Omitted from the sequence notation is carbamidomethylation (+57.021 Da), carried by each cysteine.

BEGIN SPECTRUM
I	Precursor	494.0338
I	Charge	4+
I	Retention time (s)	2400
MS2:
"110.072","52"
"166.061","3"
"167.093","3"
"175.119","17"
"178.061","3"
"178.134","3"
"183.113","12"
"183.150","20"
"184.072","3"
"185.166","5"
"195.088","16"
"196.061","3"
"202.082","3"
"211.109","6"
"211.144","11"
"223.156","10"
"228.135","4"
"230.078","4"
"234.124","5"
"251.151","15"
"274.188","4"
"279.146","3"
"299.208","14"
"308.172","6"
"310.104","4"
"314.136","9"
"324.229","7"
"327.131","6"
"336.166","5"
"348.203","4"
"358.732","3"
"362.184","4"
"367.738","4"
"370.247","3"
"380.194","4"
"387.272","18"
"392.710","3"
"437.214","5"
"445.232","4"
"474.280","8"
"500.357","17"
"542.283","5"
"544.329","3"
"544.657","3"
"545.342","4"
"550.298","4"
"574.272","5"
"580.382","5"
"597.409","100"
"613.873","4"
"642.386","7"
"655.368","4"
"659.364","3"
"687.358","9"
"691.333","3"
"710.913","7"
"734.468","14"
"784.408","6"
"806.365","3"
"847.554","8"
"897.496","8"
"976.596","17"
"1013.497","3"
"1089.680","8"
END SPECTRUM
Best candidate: INDPIHGHIELHPLLVR
Certainty: confident
Molecular formula: C90H145N27O23
Theoretical neutral mass: 1972.1007 Da
Protein match: Deoxynucleoside triphosphate triphosphohydrolase SAMHD1 (SAMHD1, Q9Y3Z3)
Protein positions: 118-134
Taxon: Homo sapiens
Stretches of unproven order: I1-N2, P4-I5
Identified fragments: [(175.119, "y1"), (274.188, "y2"), (387.272, "y3"), (500.357, "y4"), (597.409, "y5"), (299.208, "y5(2+)"), (734.468, "y6"), (367.738, "y6(2+)"), (847.554, "y7"), (976.596, "y8"), (1089.680, "y9"), (545.342, "y9(2+)"), (613.873, "y10(2+)"), (642.386, "y11(2+)"), (710.913, "y12(2+)"), (474.280, "y12(3+)"), (544.329, "y14(3+)"), (228.135, "b2"), (370.247, "y3-NH3"), (580.382, "y5-NH3"), (211.109, "b2-NH3"), (167.093, "int(HG-CO)"), (183.150, "int(PI-CO)"), (195.088, "int(HG)"), (202.082, "int(ND-CO)"), (211.144, "int(PI)"), (223.156, "int(IH-CO)"), (230.078, "int(ND)"), (251.151, "int(IH)"), (308.172, "int(IHG)"), (324.229, "int(PLL)"), (327.131, "int(NDP)"), (348.203, "int(PIH)"), (362.184, "int(HIE-H2O)"), (380.194, "int(HIE)"), (437.214, "int(GHIE)"), (445.232, "int(IHGH)"), (542.283, "int(PIHGH)"), (655.368, "int(PIHGHI)"), (110.072, "immonium H")]

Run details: Sample from Homo sapiens. Precursor fragmentation: HCD.